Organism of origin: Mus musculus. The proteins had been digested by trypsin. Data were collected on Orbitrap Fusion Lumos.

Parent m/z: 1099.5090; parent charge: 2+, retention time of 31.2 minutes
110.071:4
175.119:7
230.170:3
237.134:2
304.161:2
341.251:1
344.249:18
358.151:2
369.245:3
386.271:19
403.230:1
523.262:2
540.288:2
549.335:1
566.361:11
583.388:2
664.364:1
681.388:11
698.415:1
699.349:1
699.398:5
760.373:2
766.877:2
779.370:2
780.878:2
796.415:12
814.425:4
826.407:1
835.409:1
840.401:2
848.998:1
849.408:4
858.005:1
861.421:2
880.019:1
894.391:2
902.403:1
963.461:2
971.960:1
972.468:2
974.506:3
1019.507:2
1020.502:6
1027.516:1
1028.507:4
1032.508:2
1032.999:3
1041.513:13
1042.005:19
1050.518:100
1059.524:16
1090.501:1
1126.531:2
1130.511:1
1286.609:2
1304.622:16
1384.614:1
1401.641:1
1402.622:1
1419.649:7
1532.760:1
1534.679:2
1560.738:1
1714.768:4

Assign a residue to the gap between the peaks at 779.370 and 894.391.
The gap is 115.021, which matches aspartate (D), residue mass 115.027.

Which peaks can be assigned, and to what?
175.12  y1 +R
304.16  y2 +E
403.23  y3 +V
540.29  y4 +H
760.37  y6 +GY
861.42  y7 +T
974.51  y8 +I
1304.62  y12
1419.65  y13 +D
1534.68  y14 +D
386.27  b1 +(+229.16)-R
779.37  b4 +PT(+79.97)D
894.39  b5 +D
523.26  y4-NH3
1286.61  y12-H2O
1401.64  y13-H2O
1402.62  y13-NH3
1714.77  y16-H3PO4
566.36  b3-H3PO4
681.39  b4-H3PO4
796.42  b5-H3PO4
1126.53  b9-H3PO4
699.35  b12-H3PO4^2+
1560.74  b13-H3PO4
780.88  b13-H3PO4^2+
849.41  b14-H3PO4^2+
963.46  b16-H3PO4^2+
1050.52  precursor-H3PO4^2+
1090.50  precursor-H2O^2+
237.13  internal HV
358.15  internal GYH
110.07  immonium H
230.17  tag ion

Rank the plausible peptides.
(+229.16)-RPT(+79.97)DDGGSEITGYHVER (confidence 0.99)

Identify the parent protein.
Titin (Ttn, A2ASS6), residues 22383 to 22399.